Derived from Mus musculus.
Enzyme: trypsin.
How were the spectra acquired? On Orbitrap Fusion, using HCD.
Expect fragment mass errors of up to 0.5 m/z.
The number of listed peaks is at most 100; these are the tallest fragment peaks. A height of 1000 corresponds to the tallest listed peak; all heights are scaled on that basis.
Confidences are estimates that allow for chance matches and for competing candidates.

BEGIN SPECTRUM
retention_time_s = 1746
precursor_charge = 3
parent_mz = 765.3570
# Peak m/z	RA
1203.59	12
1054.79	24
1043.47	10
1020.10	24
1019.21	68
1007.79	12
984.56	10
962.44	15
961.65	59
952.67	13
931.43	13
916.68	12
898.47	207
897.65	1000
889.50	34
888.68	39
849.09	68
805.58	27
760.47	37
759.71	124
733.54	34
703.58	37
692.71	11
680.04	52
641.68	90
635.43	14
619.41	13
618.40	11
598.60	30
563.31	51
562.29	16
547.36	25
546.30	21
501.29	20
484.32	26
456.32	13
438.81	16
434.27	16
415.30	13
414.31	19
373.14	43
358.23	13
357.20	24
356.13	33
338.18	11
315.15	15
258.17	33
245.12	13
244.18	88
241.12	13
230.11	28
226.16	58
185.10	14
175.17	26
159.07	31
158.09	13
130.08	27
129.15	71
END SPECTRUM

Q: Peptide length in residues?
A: Residues: 20.

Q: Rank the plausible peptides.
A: WADKPSGSPSFWNRDEASTR (prob. 0.99)

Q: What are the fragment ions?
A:
175.17,y1
230.11,a2
373.14,b3
484.32,b4-NH3
546.30,y5-NH3
563.31,y5
641.68,y10++ or y17+++
703.58,y19+++
733.54,y12++
759.71,parent-H2O+++
805.58,y14++
849.09,y15++
897.65,y16++
961.65,y17++
1019.21,y18++
1054.79,y19++

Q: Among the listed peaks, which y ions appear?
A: y1, y5, y12, y14, y15, y16, y17, y18 and y19.